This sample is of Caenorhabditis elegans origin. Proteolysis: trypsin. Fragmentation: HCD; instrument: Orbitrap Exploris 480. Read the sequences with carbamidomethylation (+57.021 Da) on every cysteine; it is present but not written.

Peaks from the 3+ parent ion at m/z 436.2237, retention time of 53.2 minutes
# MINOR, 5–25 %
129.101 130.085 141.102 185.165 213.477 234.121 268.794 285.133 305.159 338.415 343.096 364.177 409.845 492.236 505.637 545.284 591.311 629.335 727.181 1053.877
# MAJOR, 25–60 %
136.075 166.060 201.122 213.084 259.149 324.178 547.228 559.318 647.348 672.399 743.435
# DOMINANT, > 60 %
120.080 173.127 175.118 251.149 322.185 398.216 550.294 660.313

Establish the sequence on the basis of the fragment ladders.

Precursor record: m/z 436.2237 | charge 3+ | neutral mass 1305.649 Da.

y ladder, read from the C-terminal end, beginning with water plus a proton (19.018):
y1 175.118: +156.100 = R
y2 322.185: +147.067 = F
y4 550.294: +228.109 = possibly D + L/I, or E + V, or M + P (order not shown)
y5 647.348: +97.054 = P
Last y ion to whole peptide (MH+): 659.31 = a gap, left open

b-ion series, N-terminus onward, starting at 1.007 (a proton):
b2 251.149: +250.142 = possibly H + L/I (order not shown)
b3 398.216: +147.067 = F
b4 545.284: +147.068 = F
b5 660.313: +115.029 = D

These steps get as far as [250.142 Da]FFDP[228.109 Da]FR, leaving the gaps open.

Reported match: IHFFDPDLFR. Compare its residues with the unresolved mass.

250.142: IH, 250.143 by calculation
228.109: DL, 228.111 by calculation
Calculated mass 1305.651 Da; observed 1305.649 Da.

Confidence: very strong
Fragment assignments:
175.12,y1
322.19,y2
550.29,y4
647.35,y5
324.18,y5^2+
251.15,b2
398.22,b3
545.28,b4
660.31,b5
305.16,y2-17
629.34,y5-18
213.08,int DP
285.13,int HF
547.23,int HFFD
120.08,Imm-F